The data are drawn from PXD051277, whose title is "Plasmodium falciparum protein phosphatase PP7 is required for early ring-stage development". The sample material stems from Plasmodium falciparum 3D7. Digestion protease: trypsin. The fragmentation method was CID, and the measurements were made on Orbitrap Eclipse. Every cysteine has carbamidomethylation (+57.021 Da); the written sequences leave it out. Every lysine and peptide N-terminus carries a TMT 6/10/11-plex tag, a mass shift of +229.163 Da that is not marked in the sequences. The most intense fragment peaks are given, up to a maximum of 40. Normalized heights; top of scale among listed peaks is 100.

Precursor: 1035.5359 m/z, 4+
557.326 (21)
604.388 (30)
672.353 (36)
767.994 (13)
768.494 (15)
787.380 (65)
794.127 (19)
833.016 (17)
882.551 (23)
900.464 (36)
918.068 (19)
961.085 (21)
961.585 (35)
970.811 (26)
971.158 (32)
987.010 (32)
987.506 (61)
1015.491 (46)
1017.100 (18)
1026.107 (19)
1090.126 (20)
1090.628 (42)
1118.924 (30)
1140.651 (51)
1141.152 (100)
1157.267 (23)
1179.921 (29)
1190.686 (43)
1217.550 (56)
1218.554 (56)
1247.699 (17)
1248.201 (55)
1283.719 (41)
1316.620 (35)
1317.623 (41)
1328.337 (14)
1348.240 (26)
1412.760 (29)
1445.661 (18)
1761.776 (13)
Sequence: NNVDDLDSDVEEADVTEESAVETKKDEVK
Match confidence: 0.99
Runners-up: none close
Modifications: only the fixed ones | Chemical formula: C163[13C]16H292N38[15N]4O68 | Theoretical neutral mass: 4138.1100 Da | Error: +1.1 ppm | Share of listed intensity explained: 58% | Bond coverage: 14 of 28 | Source protein: Early transcribed membrane protein 5 (PF3D7_0532100, A0A5K1K7X4) | Position in protein: 145-173
Assignments: b3 557.326; y3 604.388; b4 672.353; y7++ 767.994; y7++ iso1 768.494; b5 787.380; b6 900.464; y11++ 961.085; y11++ iso1 961.585; b7 1015.491; y12-NH3++ 1017.100; y13++ 1090.126; y13++ iso1 1090.628; y14++ 1140.651; y14++ iso1 1141.152; b9 1217.550; b9 iso1 1218.554; y16++ 1247.699; b10 1316.620; b10 iso1 1317.623; b11 1445.661